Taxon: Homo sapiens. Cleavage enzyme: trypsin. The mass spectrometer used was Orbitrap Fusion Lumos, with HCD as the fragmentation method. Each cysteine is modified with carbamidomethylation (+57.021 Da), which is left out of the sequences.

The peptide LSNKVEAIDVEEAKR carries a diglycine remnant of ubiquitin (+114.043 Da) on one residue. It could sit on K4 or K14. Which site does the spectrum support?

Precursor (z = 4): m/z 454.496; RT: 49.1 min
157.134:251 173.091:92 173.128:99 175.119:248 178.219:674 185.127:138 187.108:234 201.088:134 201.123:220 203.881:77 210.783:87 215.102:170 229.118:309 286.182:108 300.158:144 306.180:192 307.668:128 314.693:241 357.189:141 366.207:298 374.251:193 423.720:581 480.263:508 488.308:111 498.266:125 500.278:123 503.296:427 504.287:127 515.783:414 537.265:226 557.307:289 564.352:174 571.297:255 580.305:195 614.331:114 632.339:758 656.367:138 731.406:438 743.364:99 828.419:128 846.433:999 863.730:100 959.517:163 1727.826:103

Result: site K4, LSNK[GG]VEAIDVEEAKR. The evidence from y7^2+ at 423.720, y5 at 632.339 and y7 at 846.433 fits K4 and not K14.

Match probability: 0.99
What each peak is: 846.433 y7, 632.339 y5, 423.720 y7^2+, 480.263 y8^2+, 731.406 y6, 503.296 y4, 515.783 y9^2+, 229.118 internal VE, 366.207 y6^2+, 557.307 b4, 571.297 y10-H2O^2+, 157.134 internal AI-CO, 175.119 y1, 187.108 internal DV-CO, 201.123 b2, 580.305 y10^2+, 374.251 y3, 215.102 internal DV, 959.517 y8, 300.158 internal VEA, 357.189 internal NK[GG], 656.367 b5, 185.127 internal AI, 201.088 internal EA, 828.419 y7-H2O, 307.668 y5-H2O^2+, 614.331 y5-H2O, 173.128 a2, 173.091 internal EA-CO